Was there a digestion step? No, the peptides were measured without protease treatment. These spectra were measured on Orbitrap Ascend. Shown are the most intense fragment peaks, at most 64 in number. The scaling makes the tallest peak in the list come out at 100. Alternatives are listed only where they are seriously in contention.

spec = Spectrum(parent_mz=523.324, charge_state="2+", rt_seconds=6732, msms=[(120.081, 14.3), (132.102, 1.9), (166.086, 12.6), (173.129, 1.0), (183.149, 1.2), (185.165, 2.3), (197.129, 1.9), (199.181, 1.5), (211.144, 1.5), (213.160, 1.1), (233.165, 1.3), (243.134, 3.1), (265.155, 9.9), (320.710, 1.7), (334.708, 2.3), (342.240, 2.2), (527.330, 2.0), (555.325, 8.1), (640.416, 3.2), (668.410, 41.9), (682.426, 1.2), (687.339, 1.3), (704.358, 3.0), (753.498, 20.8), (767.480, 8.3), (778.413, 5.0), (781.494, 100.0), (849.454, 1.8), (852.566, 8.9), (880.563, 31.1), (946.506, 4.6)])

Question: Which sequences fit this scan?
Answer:
1. LRDAVLLVF | almost certain, 99%

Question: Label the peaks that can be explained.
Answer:
imm(F)	120.081
y1	166.086
internal VL-CO	185.165
internal VL	213.160
y2	265.155
b6++	334.708
a5	527.330
b5	555.325
a6	640.416
b6	668.410
a7	753.498
b7	781.494
a8	852.566
b8	880.563